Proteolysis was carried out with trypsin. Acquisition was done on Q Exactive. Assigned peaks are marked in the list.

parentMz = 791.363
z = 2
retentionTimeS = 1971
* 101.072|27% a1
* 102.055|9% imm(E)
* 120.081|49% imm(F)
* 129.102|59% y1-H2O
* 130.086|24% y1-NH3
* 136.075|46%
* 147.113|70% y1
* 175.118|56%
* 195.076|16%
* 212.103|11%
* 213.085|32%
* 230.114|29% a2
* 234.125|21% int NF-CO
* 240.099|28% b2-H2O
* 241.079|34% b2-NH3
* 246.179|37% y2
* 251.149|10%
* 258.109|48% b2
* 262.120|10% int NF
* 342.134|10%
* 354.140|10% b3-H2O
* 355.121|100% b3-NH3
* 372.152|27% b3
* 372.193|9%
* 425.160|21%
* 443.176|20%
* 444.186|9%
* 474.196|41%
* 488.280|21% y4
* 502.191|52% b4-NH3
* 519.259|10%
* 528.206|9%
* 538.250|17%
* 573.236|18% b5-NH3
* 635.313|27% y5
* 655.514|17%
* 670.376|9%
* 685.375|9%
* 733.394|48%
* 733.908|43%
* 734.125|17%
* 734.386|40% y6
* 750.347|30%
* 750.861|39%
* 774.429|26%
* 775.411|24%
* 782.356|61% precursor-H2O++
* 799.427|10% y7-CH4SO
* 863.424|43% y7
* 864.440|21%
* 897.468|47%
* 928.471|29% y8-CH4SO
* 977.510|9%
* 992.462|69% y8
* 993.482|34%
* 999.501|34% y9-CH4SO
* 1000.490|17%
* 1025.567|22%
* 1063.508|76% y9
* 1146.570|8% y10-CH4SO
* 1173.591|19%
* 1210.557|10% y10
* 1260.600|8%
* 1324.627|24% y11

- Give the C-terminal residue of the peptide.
  That is lysine (K).

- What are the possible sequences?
  QENFAEEVM[+15.9949]NQVK
ID confidence: secure

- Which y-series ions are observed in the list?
  y1, y2, y4, y5, y6, y7, y8, y9, y10 and y11.

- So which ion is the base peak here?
  Identity of m/z 355.121: b3-NH3 - the first 3 residues (QEN), charge 1+ after loss of ammonia.

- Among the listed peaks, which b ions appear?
  b2 and b3.

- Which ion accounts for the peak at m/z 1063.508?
  The ion observed at m/z 1063.508 is y9. It represents the last 9 residues (AEEVMNQVK), charge 1+.